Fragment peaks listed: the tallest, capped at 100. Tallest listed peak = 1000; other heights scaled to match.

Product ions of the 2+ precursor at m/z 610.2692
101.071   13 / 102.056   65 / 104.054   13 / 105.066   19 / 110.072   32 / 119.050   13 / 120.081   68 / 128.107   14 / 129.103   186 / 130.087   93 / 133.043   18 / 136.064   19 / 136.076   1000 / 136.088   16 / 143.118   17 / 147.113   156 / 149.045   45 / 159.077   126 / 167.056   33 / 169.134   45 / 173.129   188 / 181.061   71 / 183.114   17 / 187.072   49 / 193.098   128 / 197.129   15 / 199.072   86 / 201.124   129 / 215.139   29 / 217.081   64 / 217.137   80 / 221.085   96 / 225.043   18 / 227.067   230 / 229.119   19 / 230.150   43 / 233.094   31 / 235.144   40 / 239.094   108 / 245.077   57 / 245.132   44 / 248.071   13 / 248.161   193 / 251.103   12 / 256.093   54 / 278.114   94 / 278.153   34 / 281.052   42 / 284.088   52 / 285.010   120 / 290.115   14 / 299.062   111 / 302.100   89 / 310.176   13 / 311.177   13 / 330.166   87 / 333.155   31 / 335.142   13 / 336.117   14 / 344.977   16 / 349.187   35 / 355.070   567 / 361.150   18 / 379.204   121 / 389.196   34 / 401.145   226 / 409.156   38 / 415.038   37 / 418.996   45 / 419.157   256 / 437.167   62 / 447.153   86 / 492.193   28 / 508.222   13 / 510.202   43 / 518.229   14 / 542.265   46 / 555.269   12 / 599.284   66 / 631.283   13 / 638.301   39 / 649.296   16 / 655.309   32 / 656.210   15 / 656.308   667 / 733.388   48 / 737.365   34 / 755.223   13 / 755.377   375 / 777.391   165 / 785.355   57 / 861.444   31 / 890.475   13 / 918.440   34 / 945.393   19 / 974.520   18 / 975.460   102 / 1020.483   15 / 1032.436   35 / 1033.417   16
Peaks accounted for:
147.113,y1+
248.161,y2+
379.204,y3+
542.265,y4+
599.284,y5+
656.308,y6+
755.377,y7+
918.440,y8+
975.460,y9+
245.077,b2+
302.100,b3+
129.103,y1-H2O+
130.087,y1-NH3+
230.150,y2-H2O+
638.301,y6-H2O+
737.365,y7-H2O+
227.067,b2-H2O+
284.088,b3-H2O+
447.153,b4-H2O+
102.056,a1+
217.081,a2+
233.094,MT internal
278.114,GGY internal
336.117,N[Deamidated]GY internal
409.156,GGYM internal
104.054,imm. M
136.076,imm. Y
Sequence: EN[Deamidated]GYVGGYMTK [very strong]
Formula: C53H78N12O19S
Precursor error: +0.9 ppm
Matched intensity: 50%
Bonds covered: 9 of 10
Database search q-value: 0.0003
Residues whose order the peaks leave open: E1-N2

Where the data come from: The biological source of the sample is Clostridioides difficile 630. Recorded for this sample: strain: 630; material: spores; extract: total spore proteins, urea 8 M. Digested with trypsin. Spectra were acquired by HCD fragmentation; the instrument was Q Exactive HF.